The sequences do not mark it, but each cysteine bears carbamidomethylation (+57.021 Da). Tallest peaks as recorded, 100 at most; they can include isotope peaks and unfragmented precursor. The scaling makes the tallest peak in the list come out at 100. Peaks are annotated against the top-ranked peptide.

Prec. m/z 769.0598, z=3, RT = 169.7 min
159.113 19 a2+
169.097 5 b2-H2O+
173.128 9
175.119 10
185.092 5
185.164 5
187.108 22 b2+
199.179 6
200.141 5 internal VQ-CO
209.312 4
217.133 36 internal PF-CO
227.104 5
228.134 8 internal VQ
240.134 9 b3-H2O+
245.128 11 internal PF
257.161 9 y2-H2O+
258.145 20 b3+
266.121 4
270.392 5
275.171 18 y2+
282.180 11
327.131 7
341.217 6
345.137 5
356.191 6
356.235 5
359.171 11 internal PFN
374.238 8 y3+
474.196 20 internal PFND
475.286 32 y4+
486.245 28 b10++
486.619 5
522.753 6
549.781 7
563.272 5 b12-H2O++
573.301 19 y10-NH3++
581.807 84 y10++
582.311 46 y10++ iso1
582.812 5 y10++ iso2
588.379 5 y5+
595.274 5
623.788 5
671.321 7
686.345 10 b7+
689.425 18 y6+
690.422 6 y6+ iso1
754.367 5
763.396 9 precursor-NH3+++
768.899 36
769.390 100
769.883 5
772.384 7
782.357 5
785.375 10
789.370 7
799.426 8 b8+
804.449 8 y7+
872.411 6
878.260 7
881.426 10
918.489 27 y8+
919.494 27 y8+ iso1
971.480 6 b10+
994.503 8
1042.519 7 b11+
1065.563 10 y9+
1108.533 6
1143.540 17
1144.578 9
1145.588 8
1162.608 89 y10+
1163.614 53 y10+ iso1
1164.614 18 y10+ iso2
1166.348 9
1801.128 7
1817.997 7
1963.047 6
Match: VSANKGEIGDATPFNDTLTVQK
Confidence: 0.99
Lower-ranked matches: none
Calculated mass: 2304.1598 Da; Precursor mass error: -0.9 ppm; Intensity explained: 64%; Measured neutral mass: 2304.158 Da; Order not fixed by the main ion series: V1-S2, N4-E7, G9-D10, Q21-K22

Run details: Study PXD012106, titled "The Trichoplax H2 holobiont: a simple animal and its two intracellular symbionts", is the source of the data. Organism of origin: Trichoplax sp. H2. Conditions of this sample: material: whole animals. Enzymatic digestion was performed using trypsin. Recorded with HCD fragmentation (instrument: Q Exactive).